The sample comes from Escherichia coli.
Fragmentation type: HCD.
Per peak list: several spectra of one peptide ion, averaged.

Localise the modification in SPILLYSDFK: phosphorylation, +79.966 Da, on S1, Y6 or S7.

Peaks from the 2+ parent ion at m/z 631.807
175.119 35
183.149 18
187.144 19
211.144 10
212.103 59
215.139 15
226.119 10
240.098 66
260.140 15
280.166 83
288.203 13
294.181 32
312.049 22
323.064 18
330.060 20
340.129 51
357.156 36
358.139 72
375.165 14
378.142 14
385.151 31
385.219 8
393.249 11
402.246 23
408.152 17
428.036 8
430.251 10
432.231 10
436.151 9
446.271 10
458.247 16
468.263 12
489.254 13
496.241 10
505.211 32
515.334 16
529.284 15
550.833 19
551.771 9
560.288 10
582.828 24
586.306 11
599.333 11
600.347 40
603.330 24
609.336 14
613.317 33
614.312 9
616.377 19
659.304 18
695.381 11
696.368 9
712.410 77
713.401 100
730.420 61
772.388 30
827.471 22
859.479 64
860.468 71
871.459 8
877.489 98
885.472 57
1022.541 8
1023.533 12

S1 carries the modification: S(ph)PILLYSDFK. Ion(s) y5 at 659.304, y6 at 772.388 and y7 at 885.472: match for S1, no match for Y6. A modification at S1 accounts for y5 at 659.304, y6 at 772.388 and y7 at 885.472, whereas one at S7 does not.

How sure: 99%
Assignments:
b3-H3PO4	280.17
y2	294.18
b3	378.14
b4-H3PO4	393.25
y4	496.24
b5-H2O	586.31
y5	659.30
y6	772.39
b8-H3PO4	871.46
y7	885.47